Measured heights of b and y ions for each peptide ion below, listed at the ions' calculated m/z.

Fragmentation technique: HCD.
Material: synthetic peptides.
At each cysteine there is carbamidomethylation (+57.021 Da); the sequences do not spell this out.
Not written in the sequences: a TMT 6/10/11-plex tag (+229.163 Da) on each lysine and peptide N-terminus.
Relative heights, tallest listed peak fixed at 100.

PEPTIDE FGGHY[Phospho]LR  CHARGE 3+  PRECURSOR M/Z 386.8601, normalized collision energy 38
mz:175.1190 int:46 [y1],
mz:288.2030 int:35 [y2],
mz:314.6739 int:17 [b4²⁺],
mz:334.6494 int:30 [y4²⁺],
mz:363.1602 int:5 [y5²⁺],
mz:377.2386 int:28 [b1],
mz:391.6709 int:11 [y6²⁺],
mz:434.2601 int:57 [b2],
mz:436.1887 int:7 [b5²⁺],
mz:491.2816 int:100 [b3],
mz:531.2327 int:79 [y3],
mz:628.3405 int:7 [b4],
mz:668.2916 int:6 [y4],
mz:725.3130 int:4 [y5],
mz:782.3345 int:11 [y6]

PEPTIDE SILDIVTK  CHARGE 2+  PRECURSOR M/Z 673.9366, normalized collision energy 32
mz:317.2022 int:27 [b1],
mz:376.2757 int:25 [y1],
mz:430.2863 int:34 [b2],
mz:477.3234 int:38 [y2],
mz:543.3704 int:25 [b3],
mz:576.3918 int:35 [y3],
mz:658.3973 int:100 [b4],
mz:689.4759 int:72 [y4],
mz:771.4814 int:29 [b5],
mz:804.5028 int:29 [y5],
mz:870.5498 int:28 [b6],
mz:917.5869 int:31 [y6],
mz:971.5975 int:9 [b7],
mz:1030.6710 int:11 [y7]

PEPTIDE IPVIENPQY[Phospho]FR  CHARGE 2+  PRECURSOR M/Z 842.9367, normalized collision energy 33
mz:175.1190 int:5 [y1],
mz:322.1874 int:2 [y2],
mz:343.2543 int:100 [b1],
mz:440.3070 int:2 [b2],
mz:539.3754 int:5 [b3],
mz:652.4595 int:3 [b4],
mz:671.8132 int:5 [y10²⁺],
mz:781.5021 int:4 [b5],
mz:790.3284 int:7 [y5],
mz:895.5450 int:3 [b6],
mz:904.3713 int:5 [y6],
mz:1146.4979 int:2 [y8],
mz:1342.6191 int:20 [y10]

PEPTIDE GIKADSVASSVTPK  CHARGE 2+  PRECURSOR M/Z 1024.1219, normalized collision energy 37
mz:287.1917 int:3 [b1],
mz:376.2757 int:20 [y1],
mz:400.2757 int:7 [b2],
mz:473.3285 int:100 [y2],
mz:574.3762 int:24 [y3],
mz:644.3873 int:6 [b9²⁺],
mz:673.4446 int:5 [y4],
mz:687.9033 int:10 [b10²⁺],
mz:737.4375 int:6 [b11²⁺],
mz:757.5336 int:11 [b3],
mz:760.4766 int:4 [y5],
mz:787.9614 int:6 [b12²⁺],
mz:824.4877 int:3 [y12²⁺],
mz:847.5087 int:4 [y6],
mz:918.5458 int:5 [y7],
mz:943.5977 int:28 [b5],
mz:1030.6298 int:6 [b6],
mz:1104.6462 int:10 [y9],
mz:1129.6981 int:6 [b7],
mz:1374.7993 int:6 [b10],
mz:1473.8677 int:8 [b11],
mz:1574.9154 int:6 [b12]

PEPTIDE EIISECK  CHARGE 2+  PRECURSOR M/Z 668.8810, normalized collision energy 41
mz:359.2128 int:100 [b1],
mz:376.2757 int:23 [y1],
mz:472.2969 int:55 [b2],
mz:536.3064 int:30 [y2],
mz:585.3809 int:36 [b3],
mz:665.3490 int:14 [y3],
mz:672.4130 int:15 [b4],
mz:752.3810 int:42 [y4],
mz:801.4556 int:19 [b5],
mz:865.4651 int:33 [y5],
mz:961.4862 int:6 [b6],
mz:978.5491 int:21 [y6]

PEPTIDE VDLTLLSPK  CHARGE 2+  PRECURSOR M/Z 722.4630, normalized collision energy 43
mz:329.2386 int:36 [b1],
mz:376.2757 int:39 [y1],
mz:444.2656 int:100 [b2],
mz:473.3285 int:91 [y2],
mz:557.3496 int:23 [b3],
mz:558.3473 int:6 [y8²⁺],
mz:560.3605 int:27 [y3],
mz:658.3973 int:37 [b4],
mz:673.4446 int:9 [y4],
mz:771.4814 int:24 [b5],
mz:786.5287 int:4 [y5],
mz:884.5654 int:12 [b6],
mz:887.5764 int:3 [y6],
mz:971.5975 int:5 [b7],
mz:1000.6604 int:2 [y7]

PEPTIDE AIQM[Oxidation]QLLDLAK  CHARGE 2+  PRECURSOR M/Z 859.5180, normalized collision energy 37
mz:301.2073 int:86 [b1],
mz:376.2757 int:91 [y1],
mz:414.2914 int:64 [b2],
mz:447.3128 int:50 [y2],
mz:542.3500 int:64 [b3],
mz:560.3969 int:100 [y3],
mz:675.4238 int:41 [y4],
mz:689.3854 int:5 [b4],
mz:788.5079 int:32 [y5],
mz:817.4440 int:9 [b5],
mz:901.5920 int:18 [y6],
mz:930.5280 int:5 [b6],
mz:1029.6505 int:9 [y7],
mz:1158.6390 int:14 [b8]